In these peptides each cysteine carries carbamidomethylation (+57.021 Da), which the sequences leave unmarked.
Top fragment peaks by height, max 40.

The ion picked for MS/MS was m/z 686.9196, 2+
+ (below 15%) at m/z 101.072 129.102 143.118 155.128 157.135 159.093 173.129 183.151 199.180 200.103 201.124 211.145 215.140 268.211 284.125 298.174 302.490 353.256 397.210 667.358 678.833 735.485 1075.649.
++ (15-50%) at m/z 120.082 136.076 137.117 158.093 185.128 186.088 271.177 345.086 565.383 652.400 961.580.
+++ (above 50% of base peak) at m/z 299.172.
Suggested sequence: NALLPEGIPSLLK[Label:13C(6)15N(2)]
Confidence: very strong
Mods: a heavy SILAC label on K13
Chemical formula: C57[13C]6H109N13[15N]2O18
Cleavages seen: 7 of 12
Measured neutral mass: 1371.825 Da
Annotation: 155.128 y1; 268.211 y2; 565.383 y5; 735.485 y7; 961.580 y9; 186.088 b2; 299.172 b3; 137.117 y1-H2O; 158.093 a2; 271.177 a3; 157.135 int AL-CO; 173.129 int SL-CO; 183.151 int LP-CO; 185.128 int AL; 201.124 int SL; 211.145 int LP; 284.125 int PEG; 298.174 int IPS; 397.210 int LPEG

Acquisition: Proteolysis: trypsin. Instrument used: Q Exactive. Fragmentation used: HCD.